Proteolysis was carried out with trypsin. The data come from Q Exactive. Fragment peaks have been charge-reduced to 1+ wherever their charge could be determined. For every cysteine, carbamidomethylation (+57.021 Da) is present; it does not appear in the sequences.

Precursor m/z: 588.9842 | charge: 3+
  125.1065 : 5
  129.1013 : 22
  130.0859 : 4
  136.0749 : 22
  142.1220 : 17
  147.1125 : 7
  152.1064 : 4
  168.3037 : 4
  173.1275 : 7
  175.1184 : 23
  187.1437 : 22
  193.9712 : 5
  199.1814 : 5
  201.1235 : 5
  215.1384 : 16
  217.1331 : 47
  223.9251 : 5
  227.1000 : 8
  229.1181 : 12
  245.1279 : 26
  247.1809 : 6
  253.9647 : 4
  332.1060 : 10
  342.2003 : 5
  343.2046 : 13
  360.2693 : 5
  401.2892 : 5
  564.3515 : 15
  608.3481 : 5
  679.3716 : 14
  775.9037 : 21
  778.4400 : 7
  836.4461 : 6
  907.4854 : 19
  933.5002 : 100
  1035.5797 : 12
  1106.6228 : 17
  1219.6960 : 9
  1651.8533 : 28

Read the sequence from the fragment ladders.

The precursor at m/z 588.9842, charge 3+, has a neutral mass of 1763.931 Da.

Series: y; read from: C-terminus; start: water plus a proton (19.018):
y1 175.1184: +156.1006 = R
y3 401.2892: +226.1708 = a mass that would fit L/I + L/I
y4 564.3515: +163.0623 = Y
y5 679.3716: +115.0201 = D
y6 778.4400: +99.0684 = V
y7 907.4854: +129.0454 = E
y8 1035.5797: +128.0943 = K
y9 1106.6228: +71.0431 = A
y10 1219.6960: +113.0732 = L/I
y ion 1651.8533: +432.1573 = an unread stretch
Final y -> MH+: 113.08 = L/I

The steps fix L{432.1573}LAKEVDY{226.1708}R, where a mass stands for residues that they leave open. L = Leu or Ile.

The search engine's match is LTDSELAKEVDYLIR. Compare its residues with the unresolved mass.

432.1573 Da is TDSE, whose residues add up to 432.149.
226.1708 Da is LI, whose residues add up to 226.168.
The whole peptide comes to 1763.931 Da, against 1763.931 measured.

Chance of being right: 0.99
Matched peaks: 175.1184 is y1+, 401.2892 is y3+, 564.3515 is y4+, 679.3716 is y5+, 778.4400 is y6+, 907.4854 is y7+, 1035.5797 is y8+, 1106.6228 is y9+, 1219.6960 is y10+, 775.9037 is y13++, 1651.8533 is y14+, 215.1384 is b2+, 187.1437 is a2+, 201.1235 is int(EV-CO), 229.1181 is int(EV), 332.1060 is int(DSE), 136.0749 is immonium Y